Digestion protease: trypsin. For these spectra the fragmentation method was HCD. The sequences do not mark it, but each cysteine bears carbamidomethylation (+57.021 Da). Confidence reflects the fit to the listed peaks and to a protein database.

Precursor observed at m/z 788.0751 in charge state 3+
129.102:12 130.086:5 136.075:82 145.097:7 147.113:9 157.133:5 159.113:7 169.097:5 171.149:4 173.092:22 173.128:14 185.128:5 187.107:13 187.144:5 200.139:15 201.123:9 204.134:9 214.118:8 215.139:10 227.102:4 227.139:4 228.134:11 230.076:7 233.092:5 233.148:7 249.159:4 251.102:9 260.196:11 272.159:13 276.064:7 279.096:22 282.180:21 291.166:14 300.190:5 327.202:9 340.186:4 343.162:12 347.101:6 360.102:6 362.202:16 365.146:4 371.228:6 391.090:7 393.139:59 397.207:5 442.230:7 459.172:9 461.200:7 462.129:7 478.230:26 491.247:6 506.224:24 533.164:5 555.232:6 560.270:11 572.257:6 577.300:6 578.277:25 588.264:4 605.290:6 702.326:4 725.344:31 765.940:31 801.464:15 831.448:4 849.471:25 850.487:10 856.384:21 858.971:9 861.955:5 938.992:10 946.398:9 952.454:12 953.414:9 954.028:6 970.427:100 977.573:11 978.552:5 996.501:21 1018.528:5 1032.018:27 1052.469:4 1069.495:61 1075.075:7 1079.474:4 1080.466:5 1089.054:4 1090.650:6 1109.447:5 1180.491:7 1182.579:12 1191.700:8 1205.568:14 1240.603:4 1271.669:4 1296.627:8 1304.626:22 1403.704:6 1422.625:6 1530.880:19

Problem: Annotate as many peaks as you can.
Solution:
147.11	y1
260.20	y2
849.47	y7
977.57	y8
1090.65	y9
1191.70	y10
1530.88	y13
765.94	y13++
801.46	y14++
858.97	y15++
938.99	y16++
996.50	y17++
1032.02	y18++
187.11	b2
300.19	b3
371.23	b4
129.10	y1-H2O
130.09	y1-NH3
831.45	y7-H2O
169.10	b2-H2O
282.18	b3-H2O
159.11	a2
272.16	int SIA
340.19	int PEL
347.10	int ADC
391.09	int DCD
462.13	int ADCD
136.08	imm Y

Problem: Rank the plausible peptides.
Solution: VSIADCDAPELTIKPSYIELK - firm, 99%

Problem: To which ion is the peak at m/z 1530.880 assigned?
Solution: The m/z 1530.880 peak is y13, meaning the last 13 residues (PELTIKPSYIELK), charge 1+.

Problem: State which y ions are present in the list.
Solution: y1, y2, y7, y8, y9, y10, y13, y14, y15, y16, y17 and y18.

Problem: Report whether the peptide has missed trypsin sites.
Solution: No, none.